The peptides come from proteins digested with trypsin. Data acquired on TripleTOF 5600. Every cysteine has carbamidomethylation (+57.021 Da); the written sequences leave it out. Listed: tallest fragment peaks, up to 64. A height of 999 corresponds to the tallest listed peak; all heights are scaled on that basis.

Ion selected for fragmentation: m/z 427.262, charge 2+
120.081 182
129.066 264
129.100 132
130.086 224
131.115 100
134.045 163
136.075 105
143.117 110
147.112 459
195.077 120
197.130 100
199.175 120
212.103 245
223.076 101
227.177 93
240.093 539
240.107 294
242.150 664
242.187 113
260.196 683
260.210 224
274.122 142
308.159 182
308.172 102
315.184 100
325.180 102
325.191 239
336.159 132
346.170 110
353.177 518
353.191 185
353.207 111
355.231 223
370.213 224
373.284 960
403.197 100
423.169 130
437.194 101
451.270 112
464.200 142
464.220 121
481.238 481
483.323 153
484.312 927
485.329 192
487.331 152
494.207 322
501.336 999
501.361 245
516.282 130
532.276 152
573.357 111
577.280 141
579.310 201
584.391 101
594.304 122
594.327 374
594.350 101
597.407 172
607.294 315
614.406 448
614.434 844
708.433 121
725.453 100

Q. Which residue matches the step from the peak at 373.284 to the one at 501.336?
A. For a gap of 128.052, the match is glutamine (Q), with residue mass 128.059.

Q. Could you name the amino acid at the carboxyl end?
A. That is lysine (K).

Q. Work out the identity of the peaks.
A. 147.112 y1, 260.196 y2, 373.284 y3, 501.336 y4, 614.434 y5, 240.093 b2, 353.177 b3, 481.238 b4, 594.327 b5, 129.100 y1-H2O, 130.086 y1-NH3, 242.187 y2-H2O, 483.323 y4-H2O, 484.312 y4-NH3, 597.407 y5-NH3, 725.453 y6-NH3, 223.076 b2-NH3, 336.159 b3-NH3, 464.220 b4-NH3, 212.103 a2, 325.191 a3, 242.150 internal QL, 355.231 internal LQL

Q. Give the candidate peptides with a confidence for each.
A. (-17.03)-QQLQLLK [0.99]

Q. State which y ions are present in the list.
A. y1, y2, y3, y4 and y5.

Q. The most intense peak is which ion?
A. m/z 501.336 = y4; the last 4 residues (QLLK), charge 1+.